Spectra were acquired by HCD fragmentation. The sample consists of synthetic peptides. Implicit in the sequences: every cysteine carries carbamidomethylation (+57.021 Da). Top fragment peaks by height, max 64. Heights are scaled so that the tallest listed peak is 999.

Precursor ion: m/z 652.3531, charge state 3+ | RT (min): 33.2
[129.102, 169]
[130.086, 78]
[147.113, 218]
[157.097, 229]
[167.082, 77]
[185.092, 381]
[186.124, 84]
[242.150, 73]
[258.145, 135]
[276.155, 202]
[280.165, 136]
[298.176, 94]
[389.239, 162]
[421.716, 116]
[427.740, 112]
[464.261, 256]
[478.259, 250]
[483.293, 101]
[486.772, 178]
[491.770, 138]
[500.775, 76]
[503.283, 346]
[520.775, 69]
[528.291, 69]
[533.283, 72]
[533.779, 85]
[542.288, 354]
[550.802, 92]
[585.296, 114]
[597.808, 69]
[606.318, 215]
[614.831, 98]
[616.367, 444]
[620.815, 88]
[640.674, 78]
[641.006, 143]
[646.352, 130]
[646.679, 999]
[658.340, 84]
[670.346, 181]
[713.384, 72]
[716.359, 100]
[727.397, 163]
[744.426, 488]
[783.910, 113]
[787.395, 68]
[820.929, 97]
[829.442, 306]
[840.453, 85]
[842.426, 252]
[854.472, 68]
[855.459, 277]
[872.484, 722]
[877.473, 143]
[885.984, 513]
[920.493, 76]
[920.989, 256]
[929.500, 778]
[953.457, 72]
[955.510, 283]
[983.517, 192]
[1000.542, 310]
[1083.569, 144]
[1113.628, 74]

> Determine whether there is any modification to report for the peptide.
None to report.

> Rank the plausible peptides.
PSLGKTEELQQQLNLEK, firm, 99%

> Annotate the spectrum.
{"147.113": "y1", "276.155": "y2", "389.239": "y3", "503.283": "y4", "616.367": "y5", "744.426": "y6", "872.484": "y7", "1000.542": "y8", "500.775": "y8^2", "1113.628": "y9", "829.442": "y14^2", "885.984": "y15^2", "929.500": "y16^2", "185.092": "b2", "298.176": "b3", "483.293": "b5", "242.150": "b5^2", "713.384": "b7", "842.426": "b8", "421.716": "b8^2", "955.510": "b9", "478.259": "b9^2", "1083.569": "b10", "542.288": "b10^2", "606.318": "b11^2", "670.346": "b12^2", "783.910": "b14^2", "840.453": "b15^2", "129.102": "y1-H2O", "130.086": "y1-NH3", "258.145": "y2-H2O", "727.397": "y6-NH3", "854.472": "y7-H2O", "855.459": "y7-NH3", "427.740": "y7-H2O^2", "983.517": "y8-NH3", "491.770": "y8-H2O^2", "820.929": "y14-NH3^2", "877.473": "y15-NH3^2", "920.493": "y16-H2O^2", "920.989": "y16-NH3^2", "167.082": "b2-H2O", "280.165": "b3-H2O", "533.283": "b10-H2O^2", "533.779": "b10-NH3^2", "597.808": "b11-NH3^2", "157.097": "a2", "646.352": "p-H2O^3", "646.679": "p-NH3^3", "186.124": "internal-GK"}

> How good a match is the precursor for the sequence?
Using the theoretical m/z of 652.3530, one obtains an error of +0.2 ppm.

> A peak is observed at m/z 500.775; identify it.
The ion at m/z 500.775 is y8^2, corresponding to the last 8 residues (QQQLNLEK), charge 2+.